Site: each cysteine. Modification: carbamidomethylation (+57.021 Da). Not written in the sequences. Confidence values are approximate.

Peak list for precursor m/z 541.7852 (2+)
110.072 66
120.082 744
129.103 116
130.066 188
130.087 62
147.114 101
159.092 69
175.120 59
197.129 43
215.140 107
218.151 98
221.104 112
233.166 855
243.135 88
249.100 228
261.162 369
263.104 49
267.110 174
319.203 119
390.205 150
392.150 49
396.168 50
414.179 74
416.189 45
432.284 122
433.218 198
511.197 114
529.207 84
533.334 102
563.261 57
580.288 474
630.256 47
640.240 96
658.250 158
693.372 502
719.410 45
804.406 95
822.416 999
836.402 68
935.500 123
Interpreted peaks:
y1+ +R 175.12
y4+ +NSG 433.22
y5+ +F 580.29
y6+ +L 693.37
y7+ +E 822.42
y8+ +L 935.50
b2+ +FL 261.16
b3+ +E 390.21
y4-NH3+ 416.19
y5-NH3+ 563.26
y7-H2O+ 804.41
a2+ 233.17
int LE-CO 215.14
int LE 243.14
imm. F 120.08
Call: FLELFNSGR
Conf.: 99%
Mods: none
Calculated mass: 1081.5556 Da
Share of listed intensity explained: 67%
Bond coverage: 6 of 8
Protein's organism: Homo sapiens
Measured neutral mass: 1081.556 Da
Order taken from the database: N6-G8

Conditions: Derived from Homo sapiens. Fragmentation used: HCD.